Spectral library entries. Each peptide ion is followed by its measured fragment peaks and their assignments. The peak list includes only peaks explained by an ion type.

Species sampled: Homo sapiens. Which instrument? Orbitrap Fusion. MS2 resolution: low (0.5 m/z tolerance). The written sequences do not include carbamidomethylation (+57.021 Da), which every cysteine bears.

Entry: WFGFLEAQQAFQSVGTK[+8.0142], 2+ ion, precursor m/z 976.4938
m/z=306.18 relInt=91 label=a2, m/z=313.18 relInt=82 label=y3, m/z=317.13 relInt=21 label=b2-NH3, m/z=334.21 relInt=52 label=b2, m/z=391.18 relInt=87 label=b3,
m/z=392.13 relInt=22 label=b3 isotope, m/z=412.28 relInt=28 label=y4, m/z=499.33 relInt=65 label=y5, m/z=500.31 relInt=20 label=y5 isotope, m/z=510.25 relInt=36 label=a4,
m/z=610.38 relInt=23 label=y6-NH3, m/z=623.32 relInt=19 label=a5, m/z=627.41 relInt=49 label=y6, m/z=774.42 relInt=66 label=y7, m/z=775.37 relInt=26 label=y7 isotope,
m/z=845.43 relInt=71 label=y8, m/z=846.42 relInt=34 label=y8 isotope, m/z=973.47 relInt=47 label=y9, m/z=974.40 relInt=31 label=y9 isotope, m/z=1101.54 relInt=42 label=y10,
m/z=1102.53 relInt=28 label=y10 isotope, m/z=1172.55 relInt=100 label=y11, m/z=1173.58 relInt=65 label=y11 isotope, m/z=1283.57 relInt=18 label=y12-H2O, m/z=1284.60 relInt=22 label=y12-NH3,
m/z=1301.61 relInt=73 label=y12, m/z=1302.60 relInt=75 label=y12 isotope, m/z=1414.65 relInt=45 label=y13, m/z=1415.66 relInt=47 label=y13 isotope, m/z=1618.68 relInt=33 label=y15,
m/z=1619.69 relInt=37 label=y15 isotope
Estimated probability: 99%

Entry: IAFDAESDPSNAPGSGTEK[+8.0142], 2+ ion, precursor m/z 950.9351
m/z=155.09 relInt=14 label=y1, m/z=157.05 relInt=12 label=a2, m/z=185.10 relInt=34 label=b2, m/z=314.09 relInt=9 label=b3-H2O, m/z=447.24 relInt=14 label=b4,
m/z=529.36 relInt=10 label=y5, m/z=665.35 relInt=14 label=y7-H2O, m/z=683.36 relInt=81 label=y7, m/z=684.34 relInt=19 label=y7 isotope, m/z=737.38 relInt=10 label=y8-NH3,
m/z=754.41 relInt=19 label=y8, m/z=868.38 relInt=10 label=y9, m/z=1034.53 relInt=12 label=y11-H2O, m/z=1052.50 relInt=100 label=y11, m/z=1053.46 relInt=39 label=y11 isotope,
m/z=1167.51 relInt=14 label=y12, m/z=1254.59 relInt=24 label=y13, m/z=1255.55 relInt=10 label=y13 isotope, m/z=1383.63 relInt=16 label=y14
Estimated probability: 99%

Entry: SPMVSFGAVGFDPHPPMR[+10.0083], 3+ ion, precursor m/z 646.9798
m/z=157.10 relInt=21 label=a2, m/z=185.09 relInt=38 label=y1 or b2, m/z=207.15 relInt=22 label=y3++, m/z=298.11 relInt=18 label=b3-H2O or y2-H2O, m/z=316.12 relInt=24 label=y2 or b3,
m/z=413.24 relInt=12 label=y3, m/z=415.26 relInt=12 label=b4, m/z=510.31 relInt=100 label=y4, m/z=511.22 relInt=15 label=y4 isotope, m/z=532.37 relInt=25 label=y9++,
m/z=744.41 relInt=90 label=y6, m/z=745.36 relInt=29 label=y6 isotope, m/z=859.37 relInt=33 label=y7, m/z=860.43 relInt=14 label=y7 isotope, m/z=926.49 relInt=13 label=y17++,
m/z=1006.47 relInt=11 label=y8, m/z=1063.53 relInt=40 label=y9, m/z=1064.54 relInt=24 label=y9 isotope, m/z=1162.54 relInt=11 label=y10, m/z=1290.62 relInt=12 label=y12
Estimated probability: 99%

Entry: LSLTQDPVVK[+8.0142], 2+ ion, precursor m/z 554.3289
m/z=137.15 relInt=29 label=y1-H2O, m/z=155.09 relInt=27 label=y1, m/z=173.09 relInt=53 label=a2, m/z=183.16 relInt=9 label=b2-H2O, m/z=201.14 relInt=38 label=b2,
m/z=254.19 relInt=26 label=y2, m/z=296.20 relInt=27 label=b3-H2O, m/z=450.35 relInt=100 label=y4, m/z=451.28 relInt=18 label=y4 isotope, m/z=565.34 relInt=18 label=y5,
m/z=675.43 relInt=7 label=y6-H2O, m/z=676.41 relInt=11 label=y6-NH3, m/z=693.38 relInt=21 label=y6, m/z=694.42 relInt=9 label=y6 isotope, m/z=776.43 relInt=6 label=y7-H2O,
m/z=794.48 relInt=61 label=y7, m/z=795.46 relInt=23 label=y7 isotope, m/z=907.51 relInt=27 label=y8, m/z=908.53 relInt=14 label=y8 isotope, m/z=976.55 relInt=6 label=y9-H2O,
m/z=994.53 relInt=30 label=y9, m/z=995.57 relInt=17 label=y9 isotope
Estimated probability: 99%

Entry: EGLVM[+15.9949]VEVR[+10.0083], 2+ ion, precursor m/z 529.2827
m/z=159.00 relInt=16 label=a2, m/z=167.08 relInt=14 label=y1-H2O, m/z=169.08 relInt=23 label=b2-H2O, m/z=185.11 relInt=77 label=y1, m/z=187.07 relInt=52 label=b2,
m/z=266.10 relInt=22 label=y2-H2O, m/z=282.16 relInt=26 label=b3-H2O, m/z=284.19 relInt=100 label=y2, m/z=300.14 relInt=58 label=b3, m/z=399.16 relInt=14 label=b4,
m/z=413.21 relInt=45 label=y3, m/z=512.28 relInt=81 label=y4, m/z=513.31 relInt=23 label=y4 isotope, m/z=659.29 relInt=88 label=y5, m/z=660.30 relInt=34 label=y5 isotope,
m/z=758.40 relInt=35 label=y6
Estimated probability: 99%